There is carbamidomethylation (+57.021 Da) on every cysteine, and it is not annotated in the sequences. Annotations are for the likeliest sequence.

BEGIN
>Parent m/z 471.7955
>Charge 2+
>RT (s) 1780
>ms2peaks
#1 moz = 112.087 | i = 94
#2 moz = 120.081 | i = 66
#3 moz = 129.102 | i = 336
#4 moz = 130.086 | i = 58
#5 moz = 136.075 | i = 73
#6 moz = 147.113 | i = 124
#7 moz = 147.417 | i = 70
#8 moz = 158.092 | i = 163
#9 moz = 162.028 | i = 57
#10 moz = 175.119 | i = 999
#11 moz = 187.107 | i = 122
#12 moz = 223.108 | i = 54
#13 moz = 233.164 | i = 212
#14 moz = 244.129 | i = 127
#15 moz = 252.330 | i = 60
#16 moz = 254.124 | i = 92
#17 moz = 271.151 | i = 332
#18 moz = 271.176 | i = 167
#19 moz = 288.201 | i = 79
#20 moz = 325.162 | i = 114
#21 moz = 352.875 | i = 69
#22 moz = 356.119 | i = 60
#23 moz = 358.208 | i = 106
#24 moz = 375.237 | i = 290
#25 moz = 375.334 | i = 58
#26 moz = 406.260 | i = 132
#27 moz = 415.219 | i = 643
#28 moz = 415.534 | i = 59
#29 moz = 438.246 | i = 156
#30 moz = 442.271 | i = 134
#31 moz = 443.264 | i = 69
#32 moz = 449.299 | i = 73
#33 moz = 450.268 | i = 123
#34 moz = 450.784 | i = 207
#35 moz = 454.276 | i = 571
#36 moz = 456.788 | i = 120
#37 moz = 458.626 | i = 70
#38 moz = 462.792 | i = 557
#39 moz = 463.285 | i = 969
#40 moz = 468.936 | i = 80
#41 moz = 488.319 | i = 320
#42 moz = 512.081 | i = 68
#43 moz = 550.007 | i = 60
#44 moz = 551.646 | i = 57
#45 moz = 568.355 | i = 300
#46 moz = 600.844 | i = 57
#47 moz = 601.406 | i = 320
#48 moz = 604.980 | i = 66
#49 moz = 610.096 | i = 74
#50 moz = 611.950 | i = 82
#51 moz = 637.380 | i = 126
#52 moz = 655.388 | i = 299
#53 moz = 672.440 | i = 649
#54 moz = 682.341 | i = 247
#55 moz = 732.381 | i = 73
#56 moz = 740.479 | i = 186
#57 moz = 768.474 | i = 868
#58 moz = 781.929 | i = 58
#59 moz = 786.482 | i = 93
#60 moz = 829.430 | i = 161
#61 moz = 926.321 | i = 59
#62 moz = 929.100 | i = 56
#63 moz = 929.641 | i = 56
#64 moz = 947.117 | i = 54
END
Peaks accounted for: y1 +R = 175.119, y2 +L = 288.201, y3 +S = 375.237, y4 +L = 488.319, y5 +L = 601.406, y6 +A = 672.440, b3 +GGR = 271.151, b6 +ALL = 568.355, b7 +S = 655.388, b8 +L = 768.474, y1-NH3 = 158.092, y2-NH3 = 271.176, y3-NH3 = 358.208, y7-NH3++ = 406.260, b3-NH3 = 254.124, b4-NH3 = 325.162, b5-NH3 = 438.246, b7-H2O = 637.380, a8 = 740.479, prec-H2O++ = 462.792, prec-NH3++ = 463.285, imm R-NH3 = 112.087
Plausible peptides:
1. GGRALLSLR, probability 99%
Formula: C40H75N15O11; Error: -0.6 ppm; Measured neutral mass: 941.576 Da; Residues the ladder does not order: G1-R3

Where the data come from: Recorded for this sample: run type: standard. Frag. method: HCD. Sample: chemically synthesised peptides.